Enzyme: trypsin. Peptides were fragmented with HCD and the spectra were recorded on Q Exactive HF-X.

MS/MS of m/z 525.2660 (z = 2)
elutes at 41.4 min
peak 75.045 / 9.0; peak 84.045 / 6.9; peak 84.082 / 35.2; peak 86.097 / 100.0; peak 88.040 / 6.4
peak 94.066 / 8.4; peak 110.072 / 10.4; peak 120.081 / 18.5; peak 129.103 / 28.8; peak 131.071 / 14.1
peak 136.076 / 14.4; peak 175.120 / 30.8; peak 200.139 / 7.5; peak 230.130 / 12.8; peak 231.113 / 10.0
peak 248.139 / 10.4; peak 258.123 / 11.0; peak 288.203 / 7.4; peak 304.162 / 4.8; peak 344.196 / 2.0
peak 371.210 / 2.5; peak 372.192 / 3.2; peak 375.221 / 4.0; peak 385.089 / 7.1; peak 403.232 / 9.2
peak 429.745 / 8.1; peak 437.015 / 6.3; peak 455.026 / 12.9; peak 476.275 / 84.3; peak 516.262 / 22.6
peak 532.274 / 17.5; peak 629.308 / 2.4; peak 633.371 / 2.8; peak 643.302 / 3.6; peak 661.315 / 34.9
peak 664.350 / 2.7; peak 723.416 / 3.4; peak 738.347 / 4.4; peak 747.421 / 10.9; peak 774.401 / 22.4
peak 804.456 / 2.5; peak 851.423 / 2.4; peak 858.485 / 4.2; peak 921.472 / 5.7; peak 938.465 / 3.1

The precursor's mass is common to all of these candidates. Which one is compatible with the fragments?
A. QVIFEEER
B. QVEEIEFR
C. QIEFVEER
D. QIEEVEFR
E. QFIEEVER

Best fit: E
b and y ions matched to peaks: 3 for A, 2 for B, 4 for C, 2 for D and 7 for E.

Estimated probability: 0.99
Identified fragments: 175.120: y_1 +R; 304.162: y_2 +E; 403.232: y_3 +V; 532.274: y_4 +E; 661.315: y_5 +E; 774.401: y_6 +I; 921.472: y_7 +F; 643.302: y_5-H2O; 258.123: b_2-H2O; 371.210: b_3-H2O; 372.192: b_3-NH3; 248.139: a_2; 516.262: parent-H2O++; 84.045: E-H2O immonium; 86.097: L/I immonium; 120.081: F immonium